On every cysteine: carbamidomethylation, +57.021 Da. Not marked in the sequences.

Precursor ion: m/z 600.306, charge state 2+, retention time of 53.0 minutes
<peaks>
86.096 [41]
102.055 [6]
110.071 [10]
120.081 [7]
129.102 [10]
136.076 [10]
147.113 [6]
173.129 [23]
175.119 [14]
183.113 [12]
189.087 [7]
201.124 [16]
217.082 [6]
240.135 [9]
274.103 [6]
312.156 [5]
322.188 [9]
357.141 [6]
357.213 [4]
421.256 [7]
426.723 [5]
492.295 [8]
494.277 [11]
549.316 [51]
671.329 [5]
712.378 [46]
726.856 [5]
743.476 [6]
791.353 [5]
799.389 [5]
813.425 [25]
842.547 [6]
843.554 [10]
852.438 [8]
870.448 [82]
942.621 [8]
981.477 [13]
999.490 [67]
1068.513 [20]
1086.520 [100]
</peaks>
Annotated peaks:
175.119 → y1+ +R
322.188 → y2+ +F
421.256 → y3+ +V
492.295 → y4+ +A
549.316 → y5+ +G
712.378 → y6+ +Y
813.425 → y7+ +T
870.448 → y8+ +G
999.490 → y9+ +E
1086.520 → y10+ +S
201.124 → b2+ +IS
852.438 → y8-H2O+
426.723 → y8-H2O++
981.477 → y9-H2O+
1068.513 → y10-H2O+
183.113 → b2-H2O+
312.156 → b3-H2O+
173.129 → a2+
189.087 → internal SE-CO
217.082 → internal SE
274.103 → internal SEG
86.096 → L/I immonium
102.055 → E immonium
120.081 → F immonium
136.076 → Y immonium
Best match: ISEGTYGAVFR [very high]
Calculated mass: 1198.5982 Da; Matched intensity: 85%; Backbone bonds with an ion: 10 of 10; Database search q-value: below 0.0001; Protein match: Cyclin-dependent kinase 2 homolog (TGME49_304970, A0A125YUD2); Position in protein: 998-1008; Order taken from the database: none

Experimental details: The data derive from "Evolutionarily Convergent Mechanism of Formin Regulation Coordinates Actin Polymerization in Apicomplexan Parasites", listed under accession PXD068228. The biological material was derived from Toxoplasma gondii ME49. The sample: strain: ME49; extract: in-gel tryptic digest. Cleaved with trypsin. Run on Orbitrap Eclipse.